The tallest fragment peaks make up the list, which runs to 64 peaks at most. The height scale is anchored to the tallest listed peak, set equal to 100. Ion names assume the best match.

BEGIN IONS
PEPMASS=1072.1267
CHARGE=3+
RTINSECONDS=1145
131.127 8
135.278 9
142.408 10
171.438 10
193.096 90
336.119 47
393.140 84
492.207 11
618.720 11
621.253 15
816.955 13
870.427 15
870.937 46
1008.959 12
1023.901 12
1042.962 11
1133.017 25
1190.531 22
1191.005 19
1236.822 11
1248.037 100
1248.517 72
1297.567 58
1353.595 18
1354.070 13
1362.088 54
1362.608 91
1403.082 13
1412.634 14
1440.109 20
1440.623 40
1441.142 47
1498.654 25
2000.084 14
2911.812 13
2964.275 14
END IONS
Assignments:
a1	193.10
b2	336.12
b3	393.14
b4	492.21
b5	621.25
y15++	870.43
y19++	1133.02
y20++	1190.53
y21++	1248.04
y22++	1297.57
y23-NH3++	1353.60
y23++	1362.09
Candidate: [Carbamidomethyl]-YDGVEVDDSYC[Carbamidomethyl]DALTRPEPVHEFC[Carbamidomethyl]AGR
Est. probability: 0.30
Not ruled out: YD[Carbamidomethyl]GVEVDDSYC[Carbamidomethyl]DALTRPEPVHEFC[Carbamidomethyl]AGR, 0.10

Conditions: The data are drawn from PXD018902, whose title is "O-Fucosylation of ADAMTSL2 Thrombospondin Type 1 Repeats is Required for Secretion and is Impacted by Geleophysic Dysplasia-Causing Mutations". Sample: Mus musculus. The sample: strain: HEK293T (expression host); material: purified recombinant ADAMTSL2-Myc-6xHis protein. Digestion enzyme: trypsin. Instrument and fragmentation method: Q Exactive, HCD.